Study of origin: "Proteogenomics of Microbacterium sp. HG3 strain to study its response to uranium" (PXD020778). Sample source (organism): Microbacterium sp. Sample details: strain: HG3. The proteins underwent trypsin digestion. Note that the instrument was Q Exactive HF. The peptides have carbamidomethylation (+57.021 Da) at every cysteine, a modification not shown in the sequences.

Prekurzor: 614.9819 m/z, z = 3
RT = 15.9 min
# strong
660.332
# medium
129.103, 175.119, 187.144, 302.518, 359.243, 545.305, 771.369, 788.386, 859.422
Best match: KREQEELAAQDADLAR
How sure: very likely
PTMs: none | Molecular formula: C75H127N25O29 | Precursor error: +0.4 ppm | Cleavages seen: 6 of 15 | Neutral mass: 1841.924 Da
Assignments: y_1 175.119, y_3 359.243, y_5 545.305, y_6 660.332, y_7-NH3 771.369, y_7 788.386, y_8 859.422